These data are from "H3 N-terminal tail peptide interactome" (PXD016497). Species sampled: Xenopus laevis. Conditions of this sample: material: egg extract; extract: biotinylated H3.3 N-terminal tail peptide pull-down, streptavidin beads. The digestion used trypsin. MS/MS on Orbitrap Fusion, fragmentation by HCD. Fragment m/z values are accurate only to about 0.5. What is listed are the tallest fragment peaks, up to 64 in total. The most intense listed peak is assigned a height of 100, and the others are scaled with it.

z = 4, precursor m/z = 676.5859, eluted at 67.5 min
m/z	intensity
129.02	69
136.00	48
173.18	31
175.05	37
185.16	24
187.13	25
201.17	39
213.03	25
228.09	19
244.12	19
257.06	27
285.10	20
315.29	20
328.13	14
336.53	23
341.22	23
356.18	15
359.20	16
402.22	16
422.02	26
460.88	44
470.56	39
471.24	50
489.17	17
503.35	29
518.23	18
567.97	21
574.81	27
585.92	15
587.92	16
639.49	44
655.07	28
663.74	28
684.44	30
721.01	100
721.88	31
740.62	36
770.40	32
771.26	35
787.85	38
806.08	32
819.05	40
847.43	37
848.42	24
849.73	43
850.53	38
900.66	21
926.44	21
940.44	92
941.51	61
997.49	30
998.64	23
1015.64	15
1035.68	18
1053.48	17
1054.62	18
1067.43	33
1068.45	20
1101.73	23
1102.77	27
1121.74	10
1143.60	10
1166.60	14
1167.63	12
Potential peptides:
* VTYHPEGPEGPVYEIDFTPPFRR, secure, 99%
Formula: C126H179N31O36
Monoisotopic mass: 2702.3129 Da
Precursor mass error: +0.6 ppm
Backbone bonds with an ion: 11 of 22
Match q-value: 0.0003
Precursor neutral mass: 2702.314 Da
Explained peaks:
136.00  Imm-Y
173.18  a2
175.05  y1
201.17  b2
460.88  y7^2+
518.23  y8^2+
574.81  y9^2+
639.49  y10^2+
721.01  y11^2+
770.40  y12^2+
819.05  y13^2+
847.43  y14^2+
1035.68  y8
1053.48  y18^2+
1067.43  b10
1068.45  b10 13C